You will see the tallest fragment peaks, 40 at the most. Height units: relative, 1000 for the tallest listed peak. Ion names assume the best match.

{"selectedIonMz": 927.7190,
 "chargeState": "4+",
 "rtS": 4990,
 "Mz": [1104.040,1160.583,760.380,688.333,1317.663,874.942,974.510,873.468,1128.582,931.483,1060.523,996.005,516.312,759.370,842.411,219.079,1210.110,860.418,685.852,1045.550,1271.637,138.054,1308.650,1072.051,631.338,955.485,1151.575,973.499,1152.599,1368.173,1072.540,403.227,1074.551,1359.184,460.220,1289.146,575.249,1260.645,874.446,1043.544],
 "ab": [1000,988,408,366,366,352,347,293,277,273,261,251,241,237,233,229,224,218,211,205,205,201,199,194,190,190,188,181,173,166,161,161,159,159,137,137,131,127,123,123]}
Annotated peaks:
ion	m/z
y4	403.227
y5	516.312
y6	631.338
y7	760.380
y8	873.468
y9	974.510
y10	1045.550
y16(2+)	874.942
y17(2+)	931.483
y18(2+)	996.005
y19(2+)	1060.523
y20(2+)	1104.040
y21(2+)	1160.583
y22(2+)	1210.110
y23(2+)	1260.645
y24(2+)	1289.146
y25(2+)	1317.663
y26(2+)	1368.173
b2	219.079
b4	460.220
b5	575.249
b6	688.333
b7	759.370
b8	860.418
b9	973.499
b10	1074.551
y21-CH4SO(2+)	1128.582
y21-H2O(2+)	1151.575
y25-H2O(2+)	1308.650
b8-H2O	842.411
b9-H2O	955.485
b13-H2O	1271.637
b26-NH3(2+)	1359.184
Top candidate: AM[Oxidation]LQDIATLTGGTVISEEIGM[Oxidation]ELEKATLEDLGQAK
Probability correct: 99%
Modifications: oxidation on M2 and oxidation on M21; Calculated mass: 3706.8533 Da; Error: -1.7 ppm; Matched intensity: 88%; Backbone bonds with an ion: 24 of 34; Measured neutral mass: 3706.847 Da; Residues the ladder does not order: A1-M2, L3-Q4, G20-K25, G32-K35

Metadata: Proteins were cut into peptides with trypsin. The spectra come from LTQ Orbitrap Elite, and fragmentation was by HCD.